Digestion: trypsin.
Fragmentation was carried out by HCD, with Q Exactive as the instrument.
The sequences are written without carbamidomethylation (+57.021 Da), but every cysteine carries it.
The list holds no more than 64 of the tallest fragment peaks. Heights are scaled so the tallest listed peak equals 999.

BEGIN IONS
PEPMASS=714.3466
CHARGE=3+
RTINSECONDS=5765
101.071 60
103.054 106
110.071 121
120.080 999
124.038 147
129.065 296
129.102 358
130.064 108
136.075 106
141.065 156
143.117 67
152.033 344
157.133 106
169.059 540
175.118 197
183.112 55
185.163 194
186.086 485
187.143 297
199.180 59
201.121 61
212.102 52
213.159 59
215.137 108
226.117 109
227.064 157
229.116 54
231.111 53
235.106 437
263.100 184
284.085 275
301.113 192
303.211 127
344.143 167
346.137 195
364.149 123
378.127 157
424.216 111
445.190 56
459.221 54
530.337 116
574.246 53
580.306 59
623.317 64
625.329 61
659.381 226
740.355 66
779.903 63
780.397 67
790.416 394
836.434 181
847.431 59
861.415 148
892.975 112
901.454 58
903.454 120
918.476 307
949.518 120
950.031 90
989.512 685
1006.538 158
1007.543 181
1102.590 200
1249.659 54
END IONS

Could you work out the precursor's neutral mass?
Using (m/z − 1.00728) × 3, the mass is 2140.018 Da.

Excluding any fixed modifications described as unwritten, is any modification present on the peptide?
None to report.

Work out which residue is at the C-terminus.
Lysine (K).

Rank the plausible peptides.
GQDFTLDDFLAQMEQVRK
Est. probability: 99%
Also possible: none

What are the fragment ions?
303.211: y2 | 530.337: y4 | 659.381: y5 | 790.416: y6 | 918.476: y7 | 989.512: y8 | 1102.590: y9 | 1249.659: y10 | 625.329: y10 2+ | 740.355: y12 2+ | 847.431: y14 2+ | 186.086: b2 | 301.113: b3 | 129.102: y1-H2O | 901.454: y7-NH3 | 169.059: b2-NH3 | 284.085: b3-NH3 | 187.143: internal-TL-CO | 201.121: internal-LD-CO | 215.137: internal-TL | 229.116: internal-LD | 235.106: internal-DF-CO | 263.100: internal-DF | 344.143: internal-LDD | 346.137: internal-DFT-H2O | 364.149: internal-DFT | 378.127: internal-DDF | 445.190: internal-TLDD | 101.071: Imm-Q | 120.080: Imm-F

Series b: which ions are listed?
b2 and b3.

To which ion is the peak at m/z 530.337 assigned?
What appears at m/z 530.337 is y4, namely the last 4 residues (QVRK), charge 1+.

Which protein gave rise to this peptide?
Signal recognition particle protein (ffh, O69874), residues 364 to 381.